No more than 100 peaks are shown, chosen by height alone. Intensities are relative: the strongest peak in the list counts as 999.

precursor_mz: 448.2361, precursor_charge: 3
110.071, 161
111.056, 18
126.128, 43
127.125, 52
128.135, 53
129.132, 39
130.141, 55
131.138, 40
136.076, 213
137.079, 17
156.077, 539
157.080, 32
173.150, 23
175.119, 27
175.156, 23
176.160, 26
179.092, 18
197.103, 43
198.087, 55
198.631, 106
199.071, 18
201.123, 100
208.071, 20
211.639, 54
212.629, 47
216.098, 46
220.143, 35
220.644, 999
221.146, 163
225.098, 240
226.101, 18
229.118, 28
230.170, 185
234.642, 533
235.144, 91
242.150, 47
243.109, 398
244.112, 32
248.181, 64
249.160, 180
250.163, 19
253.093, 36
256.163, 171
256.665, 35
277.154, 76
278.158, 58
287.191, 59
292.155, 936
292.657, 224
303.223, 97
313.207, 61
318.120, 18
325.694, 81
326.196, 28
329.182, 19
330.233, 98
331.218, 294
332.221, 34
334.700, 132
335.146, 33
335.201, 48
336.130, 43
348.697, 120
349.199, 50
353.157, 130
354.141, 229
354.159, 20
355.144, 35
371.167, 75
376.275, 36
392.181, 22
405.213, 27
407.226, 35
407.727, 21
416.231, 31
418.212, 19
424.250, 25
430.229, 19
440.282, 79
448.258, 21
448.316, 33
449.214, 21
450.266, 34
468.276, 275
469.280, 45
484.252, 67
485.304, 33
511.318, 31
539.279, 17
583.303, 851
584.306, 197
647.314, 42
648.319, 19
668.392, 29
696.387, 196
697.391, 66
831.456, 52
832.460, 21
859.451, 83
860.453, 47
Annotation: y1 +H at 156.077, y2 +S at 243.109, y3 +Q at 371.167, y4 +I at 484.252, y5 +Y at 647.314, b1 +[TMT6plex]-T at 331.218, b2 +H at 468.276, b2(2+) at 234.642, b3 +D at 583.303, b3(2+) at 292.155, b4 +L at 696.387, b4(2+) at 348.697, b5 +Y at 859.451, b5(2+) at 430.229, y2-H2O at 225.098, y3-H2O at 353.157, y3-NH3 at 354.141, b2-H2O at 450.266, a1 at 303.223, a2 at 440.282, a4 at 668.392, a5 at 831.456, internal QS-H2O at 198.087, internal DL-CO at 201.123, internal QS at 216.098, internal DL at 229.118, internal IQ at 242.150, internal LY-CO at 249.160, internal HD at 253.093, internal LY at 277.154, internal IQS at 329.182, internal DLY at 392.181, internal YIQ at 405.213, immonium H at 110.071, immonium Y at 136.076, whole tag at 230.170, reporter at 126.128, reporter at 127.125, reporter at 128.135, reporter at 129.132, reporter at 130.141, reporter at 131.138, immonium Y 13C at 137.079, y1 13C at 157.080, y2-H2O 13C at 226.101, b2(2+) 13C at 235.144, y2 13C at 244.112, internal LY-CO 13C at 250.163, b3(2+) 13C at 292.657, b1 13C at 332.221, b4(2+) 13C at 349.199, y3-H2O 13C at 354.159, y3-NH3 13C at 355.144, b2 13C at 469.280, b3 13C at 584.306, y5 13C at 648.319, b4 13C at 697.391, a5 13C at 832.460, b5 13C at 860.453
Putative IDs: {"[TMT6plex]-THDLYIQSH": "99%"}
Modifications: a TMT 6/10/11-plex tag on the N-terminus | Elemental formula: C57[13C]4H92N15[15N]O18 | Theoretical neutral mass: 1341.6880 Da | Error: -1.1 ppm | Bond coverage: 8 of 8 | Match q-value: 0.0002 | Protein: Guanine deaminase (Gda, Q9R111) | Species: Mus musculus | Cleavage: one end was not made by the enzyme | Stretches of unproven order: none

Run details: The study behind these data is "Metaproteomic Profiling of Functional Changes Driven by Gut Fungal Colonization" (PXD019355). Organism: Mus musculus. The sample: material: jejunal tissue. Peptides were produced with trypsin as the protease. Instrument = Orbitrap Fusion Lumos; fragmentation = HCD.